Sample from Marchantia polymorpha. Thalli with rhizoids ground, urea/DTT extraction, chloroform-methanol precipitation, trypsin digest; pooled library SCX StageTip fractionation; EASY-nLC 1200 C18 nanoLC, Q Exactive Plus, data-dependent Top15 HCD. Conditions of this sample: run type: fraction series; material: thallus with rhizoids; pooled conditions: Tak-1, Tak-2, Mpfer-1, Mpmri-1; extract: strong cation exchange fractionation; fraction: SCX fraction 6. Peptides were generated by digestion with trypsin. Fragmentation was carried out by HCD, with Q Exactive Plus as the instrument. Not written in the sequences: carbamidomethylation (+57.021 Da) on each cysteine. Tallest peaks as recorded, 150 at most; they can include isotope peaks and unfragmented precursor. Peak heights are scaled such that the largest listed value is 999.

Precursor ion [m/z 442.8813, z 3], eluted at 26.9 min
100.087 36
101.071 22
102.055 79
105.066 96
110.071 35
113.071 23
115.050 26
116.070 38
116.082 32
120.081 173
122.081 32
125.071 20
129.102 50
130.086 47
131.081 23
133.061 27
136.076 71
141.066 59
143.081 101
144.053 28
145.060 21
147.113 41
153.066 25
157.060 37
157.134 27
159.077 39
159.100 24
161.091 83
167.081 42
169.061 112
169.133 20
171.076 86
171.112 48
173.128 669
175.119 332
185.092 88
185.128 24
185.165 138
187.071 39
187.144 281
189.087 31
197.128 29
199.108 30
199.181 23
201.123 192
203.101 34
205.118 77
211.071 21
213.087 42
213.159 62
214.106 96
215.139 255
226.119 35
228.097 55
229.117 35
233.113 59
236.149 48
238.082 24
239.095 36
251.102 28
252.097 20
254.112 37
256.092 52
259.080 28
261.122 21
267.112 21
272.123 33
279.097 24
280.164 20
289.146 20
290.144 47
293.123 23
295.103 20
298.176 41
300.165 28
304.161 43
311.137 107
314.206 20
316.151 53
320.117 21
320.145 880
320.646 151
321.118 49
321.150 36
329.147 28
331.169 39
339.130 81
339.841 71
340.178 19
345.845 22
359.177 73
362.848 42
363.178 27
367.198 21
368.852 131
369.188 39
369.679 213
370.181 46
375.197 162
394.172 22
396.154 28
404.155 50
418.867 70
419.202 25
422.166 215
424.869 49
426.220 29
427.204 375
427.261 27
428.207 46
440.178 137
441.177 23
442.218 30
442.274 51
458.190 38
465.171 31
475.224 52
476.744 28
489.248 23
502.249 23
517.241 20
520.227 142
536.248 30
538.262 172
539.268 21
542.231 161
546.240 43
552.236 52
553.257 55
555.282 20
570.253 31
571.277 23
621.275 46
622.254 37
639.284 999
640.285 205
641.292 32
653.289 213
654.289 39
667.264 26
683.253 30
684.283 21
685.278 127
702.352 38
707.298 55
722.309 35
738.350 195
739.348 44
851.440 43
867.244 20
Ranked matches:
1. EGSTTIVPDHDR (99%)
Mods: none | Precursor mass error: +0.7 ppm | Explained intensity: 40% | Cleavages seen: 9 of 11 | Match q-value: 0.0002 | Protein match: Uncharacterized protein (AXG93_2622s1020, A0A176VVZ0) | Residues: 206-217 | Protein's organism: Marchantia polymorpha | Order not fixed by the main ion series: E1-G2, S3-T4
Fragment matches: y_1 (175.119); y_2 (290.144); y_3 (427.204); y_3++ (214.106); y_4 (542.231); y_5 (639.284); y_5++ (320.145); y_6 (738.350); y_6++ (369.679); y_7 (851.440); y_7++ (426.220); y_8++ (476.744); b_2 (187.071); y_5-H2O (621.275); y_5-NH3 (622.254); y_5-H2O++ (311.137); b_2-H2O (169.061); b_3-H2O (256.092); b_5-H2O (458.190); b_6-H2O (571.277); a_1 (102.055); a_2 (159.077); int. TIV (314.206); int. PDHD (465.171); Imm-H (110.071); y_5++ iso1 (320.646); y_5++ iso2 (321.150); y_6++ iso1 (370.181); y_3 iso1 (428.207); y_5 iso1 (640.285); y_5 iso2 (641.292); y_6 iso1 (739.348)